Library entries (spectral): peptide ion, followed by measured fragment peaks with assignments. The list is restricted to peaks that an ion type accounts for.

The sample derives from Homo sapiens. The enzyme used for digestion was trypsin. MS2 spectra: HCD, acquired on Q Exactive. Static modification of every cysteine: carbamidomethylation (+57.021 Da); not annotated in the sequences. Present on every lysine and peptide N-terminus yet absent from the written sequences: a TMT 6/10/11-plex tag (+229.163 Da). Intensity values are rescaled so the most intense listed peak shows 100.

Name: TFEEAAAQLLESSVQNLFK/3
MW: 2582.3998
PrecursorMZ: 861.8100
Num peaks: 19
101.072 12 immonium Q
120.082 60 immonium F
200.104 23 int(AQ)
230.171 54 intact tag
243.133 6 int(LE)
376.277 100 y1
523.346 91 y2
636.423 18 y3
736.372 12 b4
750.468 27 y4
807.410 36 b5
949.483 52 b7
977.594 8 y6
1077.551 57 b8
1151.644 10 y8
1190.614 20 b9
1280.701 10 y9
1393.814 7 y10
1432.741 7 b11
ID confidence: 99%

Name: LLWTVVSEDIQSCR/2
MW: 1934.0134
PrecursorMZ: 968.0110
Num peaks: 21
112.087 6 immonium R-NH3
158.092 6 y1-NH3
175.119 21 y1
230.170 100 intact tag
315.259 28 a1
343.254 59 b1
428.343 8 a2
456.339 46 b2
614.422 8 a3
642.421 15 b3
663.324 47 y5
743.466 20 b4
778.350 10 y6
842.534 16 b5
994.425 11 y8
1093.488 13 y9
1192.564 10 y10
1272.701 11 b9
1293.615 19 y11
1479.690 19 y12
1592.773 15 y13
ID confidence: 99%